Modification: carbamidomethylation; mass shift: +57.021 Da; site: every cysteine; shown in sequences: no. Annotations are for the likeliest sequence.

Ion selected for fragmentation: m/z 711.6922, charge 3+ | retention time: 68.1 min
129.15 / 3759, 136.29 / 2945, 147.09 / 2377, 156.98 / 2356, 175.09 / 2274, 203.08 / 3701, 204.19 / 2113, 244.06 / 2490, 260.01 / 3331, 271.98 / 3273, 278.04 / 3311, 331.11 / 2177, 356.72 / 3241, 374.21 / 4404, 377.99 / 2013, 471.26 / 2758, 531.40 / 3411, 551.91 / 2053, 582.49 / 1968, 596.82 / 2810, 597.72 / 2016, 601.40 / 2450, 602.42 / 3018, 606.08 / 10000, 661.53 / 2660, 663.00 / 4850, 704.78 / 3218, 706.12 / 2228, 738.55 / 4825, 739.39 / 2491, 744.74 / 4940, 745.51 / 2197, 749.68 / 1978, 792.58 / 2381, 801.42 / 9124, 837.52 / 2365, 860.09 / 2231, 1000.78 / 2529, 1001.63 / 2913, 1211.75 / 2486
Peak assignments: 147.09 [y1], 374.21 [y4], 601.40 [y7], 738.55 [y8], 837.52 [y9], 1000.78 [y10], 606.08 [y12++], 663.00 [y13++], 744.74 [y14++], 801.42 [y15++], 203.08 [b2], 129.15 [y1-H2O], 175.09 [a2], 706.12 [parent-H2O+++], 136.29 [immonium Y], 739.39 [y8 isotope]
Putative IDs:
1) SDSDGALYNPLYVHAGVGLGK (0.99)
Modified residues: none
Precursor mass error: +0.4 ppm
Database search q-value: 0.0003
Protein: Chromosomal replication initiator protein DnaA (dnaA, A0AAX3WHE8)
Protein positions: 189-209
Residues whose order the peaks leave open: S1-D2, S3-A6, P10-L11, A15-V17, G18-G20

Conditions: Species sampled: Methylorubrum extorquens PA1. Experimental condition: strain: PA1; material: bacterial cells. Protein cleavage by trypsin. Data were collected with HCD fragmentation on Orbitrap Fusion. MS2 resolution: low (0.5 m/z tolerance).